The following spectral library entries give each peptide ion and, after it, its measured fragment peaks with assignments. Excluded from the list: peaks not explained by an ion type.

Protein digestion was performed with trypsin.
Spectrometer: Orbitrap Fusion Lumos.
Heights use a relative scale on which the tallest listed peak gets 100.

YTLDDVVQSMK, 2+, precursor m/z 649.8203
BEGIN PEAKS
(129.102,44.1) <y1-H2O>
(130.086,14.7) <y1-NH3>
(136.076,100.0) <imm. Y>
(147.113,35.9) <y1>
(237.124,54.1) <a2>
(247.108,22.3) <b2-H2O>
(265.119,25.0) <b2>
(344.146,8.6) <internal LDD>
(365.187,15.9) <y3>
(475.232,8.3) <y4-H2O>
(476.220,11.0) <y4-NH3>
(493.244,18.7) <y4>
(592.314,21.9) <y5>
(691.383,17.3) <y6>
(806.410,20.9) <y7>
(921.438,42.5) <y8>
(1034.521,48.4) <y9>
(1135.575,13.6) <y10>
END PEAKS
Probability correct: 99%